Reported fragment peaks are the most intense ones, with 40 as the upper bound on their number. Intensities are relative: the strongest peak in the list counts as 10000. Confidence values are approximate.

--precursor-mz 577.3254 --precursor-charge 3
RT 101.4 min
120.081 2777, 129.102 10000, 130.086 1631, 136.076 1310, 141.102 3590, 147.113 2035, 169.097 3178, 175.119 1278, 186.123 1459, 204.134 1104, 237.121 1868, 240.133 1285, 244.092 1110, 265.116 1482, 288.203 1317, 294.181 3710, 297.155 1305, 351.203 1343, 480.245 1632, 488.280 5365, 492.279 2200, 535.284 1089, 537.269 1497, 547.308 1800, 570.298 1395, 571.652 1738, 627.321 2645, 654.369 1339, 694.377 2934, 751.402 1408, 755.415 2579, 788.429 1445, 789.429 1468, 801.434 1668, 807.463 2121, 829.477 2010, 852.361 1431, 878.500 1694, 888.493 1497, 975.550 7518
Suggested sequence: KGQAGQK(cam)PALTIGEFK (prob. 60%) / (cam)-KGQAGQKPALTIGEFK (prob. 5%)
Peak labels (top candidate): y1-H2O (129.10); y9 (975.55); y9++ (488.28); y2 (294.18); b2-NH3 (169.10); y6 (694.38); Imm-F (120.08); b7 (755.42); y7 (807.46); y1 (147.11); parent-NH3+++ (571.65); y8 (878.50); y15++ (801.43); y4 (480.25); y1-NH3 (130.09); b2 (186.12); b6 (570.30); b13++ (654.37); b3-NH3 (297.16)

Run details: Sample conditions: organism: Synechococcus; treatment: uninfected. enzyme=trypsin. Recorded with HCD fragmentation (instrument: Q Exactive).